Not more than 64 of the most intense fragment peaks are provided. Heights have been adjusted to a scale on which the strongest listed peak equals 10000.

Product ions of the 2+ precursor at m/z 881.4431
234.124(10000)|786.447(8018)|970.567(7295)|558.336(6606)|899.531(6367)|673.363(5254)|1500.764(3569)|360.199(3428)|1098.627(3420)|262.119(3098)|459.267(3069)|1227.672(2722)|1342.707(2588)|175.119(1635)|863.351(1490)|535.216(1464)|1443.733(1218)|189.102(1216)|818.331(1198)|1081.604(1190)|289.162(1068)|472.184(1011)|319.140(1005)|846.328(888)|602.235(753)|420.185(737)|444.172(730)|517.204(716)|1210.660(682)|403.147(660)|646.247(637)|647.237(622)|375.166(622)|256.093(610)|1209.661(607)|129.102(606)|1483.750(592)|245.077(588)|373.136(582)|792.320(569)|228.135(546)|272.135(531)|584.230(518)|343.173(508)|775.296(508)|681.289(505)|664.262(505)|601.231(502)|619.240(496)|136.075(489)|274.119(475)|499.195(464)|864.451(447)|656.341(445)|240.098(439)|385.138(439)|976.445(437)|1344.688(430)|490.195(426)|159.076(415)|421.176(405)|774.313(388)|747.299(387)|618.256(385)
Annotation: y1 +R (175.119); y2 +N (289.162); y3 +A (360.199); y4 +V (459.267); y5 +V (558.336); y6 +D (673.363); y7 +I (786.447); y8 +I (899.531); y9 +A (970.567); y10 +Q (1098.627); y11 +E (1227.672); y12 +D (1342.707); y13 +T (1443.733); y14 +G (1500.764); b2 +[Carbamidomethyl]-GF (262.119); b3 +G (319.140); b4 +T (420.185); b5 +D (535.216); b6 +E (664.262); b7 +Q (792.320); b8 +A (863.351); b9 +I (976.445); y2-NH3 (272.135); y3-NH3 (343.173); y6-NH3 (656.341); y10-NH3 (1081.604); y11-H2O (1209.661); y14-NH3 (1483.750); b5-H2O (517.204); b6-H2O (646.247); b7-H2O (774.313); b7-NH3 (775.296); b8-NH3 (846.328); a2 (234.124); internal GT (159.076); internal DE (245.077); internal DEQ (373.136); internal GTDE (403.147); internal DEQA (444.172); y11-H2O 13C (1210.660)
Leading candidate: [Carbamidomethyl]-GFGTDEQAIIDVVANR (prob. 45%)
Precursor neutral mass: 1760.872 Da

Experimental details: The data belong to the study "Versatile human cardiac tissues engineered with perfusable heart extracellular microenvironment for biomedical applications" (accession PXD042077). This one is from Sus scrofa domesticus. Conditions of this sample: material: decellularized heart extracellular matrix hydrogel. Digestion enzyme: trypsin. The fragmentation method was HCD, and the measurements were made on Q Exactive HF.